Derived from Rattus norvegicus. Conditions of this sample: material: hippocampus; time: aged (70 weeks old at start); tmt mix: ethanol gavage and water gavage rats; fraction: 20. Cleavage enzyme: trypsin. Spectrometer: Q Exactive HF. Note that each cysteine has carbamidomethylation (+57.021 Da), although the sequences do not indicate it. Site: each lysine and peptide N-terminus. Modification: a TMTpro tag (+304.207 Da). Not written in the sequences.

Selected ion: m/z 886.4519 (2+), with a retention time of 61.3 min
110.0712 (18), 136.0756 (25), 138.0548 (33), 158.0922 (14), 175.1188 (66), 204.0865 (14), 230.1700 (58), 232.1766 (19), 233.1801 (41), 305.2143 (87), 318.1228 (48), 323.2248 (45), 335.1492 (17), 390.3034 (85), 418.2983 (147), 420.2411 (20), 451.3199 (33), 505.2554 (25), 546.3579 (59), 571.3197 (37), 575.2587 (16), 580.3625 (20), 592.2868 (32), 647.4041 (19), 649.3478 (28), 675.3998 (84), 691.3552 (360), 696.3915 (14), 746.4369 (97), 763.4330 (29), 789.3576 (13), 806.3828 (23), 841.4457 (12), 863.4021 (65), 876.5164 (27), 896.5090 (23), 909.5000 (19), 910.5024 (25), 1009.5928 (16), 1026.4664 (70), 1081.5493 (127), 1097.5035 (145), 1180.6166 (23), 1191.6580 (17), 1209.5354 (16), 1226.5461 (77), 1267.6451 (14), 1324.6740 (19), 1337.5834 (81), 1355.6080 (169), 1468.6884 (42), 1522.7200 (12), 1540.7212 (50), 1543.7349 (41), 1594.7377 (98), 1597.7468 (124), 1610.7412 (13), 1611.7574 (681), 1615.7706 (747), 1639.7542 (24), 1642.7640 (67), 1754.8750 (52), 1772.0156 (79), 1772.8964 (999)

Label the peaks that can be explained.
175.1188 → y1
335.1492 → y2
505.2554 → y4
592.2868 → y5
691.3552 → y6
806.3828 → y7
863.4021 → y8
1026.4664 → y9
1097.5035 → y10
1226.5461 → y11
418.2983 → b1
546.3579 → b2
675.3998 → b3
746.4369 → b4
909.5000 → b5
1081.5493 → b7
1180.6166 → b8
1267.6451 → b9
1324.6740 → b10
158.0922 → y1-17
318.1228 → y2-17
575.2587 → y5-17
789.3576 → y7-17
1337.5834 → y12-17
390.3034 → a1
647.4041 → a3
136.0756 → immonium Y
305.2143 → tag ion

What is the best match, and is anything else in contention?
IQEAYGDVSGLCR [confident]

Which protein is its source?
Plasma membrane calcium-transporting ATPase 3 (Atp2b3, Q64568), residues 49 to 61.

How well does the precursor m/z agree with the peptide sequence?
The m/z calculates to 886.4520, so the error is -0.2 ppm.

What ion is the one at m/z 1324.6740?
m/z 1324.6740 is assigned as b10, that is, the first 10 residues (IQEAYGDVSG), charge 1+.